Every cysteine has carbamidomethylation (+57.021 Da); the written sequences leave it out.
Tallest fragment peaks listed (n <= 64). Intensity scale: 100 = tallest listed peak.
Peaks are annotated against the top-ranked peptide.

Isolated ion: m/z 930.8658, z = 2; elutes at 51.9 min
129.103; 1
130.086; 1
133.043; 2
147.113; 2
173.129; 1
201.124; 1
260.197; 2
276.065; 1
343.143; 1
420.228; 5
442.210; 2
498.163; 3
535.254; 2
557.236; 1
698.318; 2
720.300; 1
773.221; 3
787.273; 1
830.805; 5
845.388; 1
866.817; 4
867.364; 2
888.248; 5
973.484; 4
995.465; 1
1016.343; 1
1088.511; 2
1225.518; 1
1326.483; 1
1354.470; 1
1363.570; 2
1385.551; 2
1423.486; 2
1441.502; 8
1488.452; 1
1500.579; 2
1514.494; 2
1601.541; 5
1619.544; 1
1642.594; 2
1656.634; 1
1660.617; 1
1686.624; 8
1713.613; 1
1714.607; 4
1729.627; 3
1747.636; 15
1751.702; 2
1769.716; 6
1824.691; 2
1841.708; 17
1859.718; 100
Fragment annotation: [(147.11, "y1"), (260.20, "y2"), (420.23, "y3"), (535.25, "y4"), (698.32, "y5"), (845.39, "y6"), (973.48, "y7"), (1088.51, "y8"), (1363.57, "y10"), (1500.58, "y11"), (1660.62, "y12"), (830.81, "y12^2+"), (1747.64, "y13"), (201.12, "b2"), (498.16, "b4"), (773.22, "b6"), (888.25, "b7"), (1016.34, "b8"), (1326.48, "b10"), (1441.50, "b11"), (1601.54, "b12"), (1714.61, "b13"), (129.10, "y1-H2O"), (130.09, "y1-NH3"), (1642.59, "y12-H2O"), (1729.63, "y13-H2O"), (343.14, "b3-H2O"), (1423.49, "b11-H2O"), (173.13, "a2"), (1686.62, "a13"), (133.04, "immonium C(cam)")]
Proposed sequence: LSCDCDDKFYDCLK plus a sodium ion in place of a proton (+21.982 Da), site not determined - fairly confident, 90%

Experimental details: The sample is from Apis mellifera. Sample conditions: material: crude venom. The sample was digested using trypsin. The instrument was Q Exactive HF-X.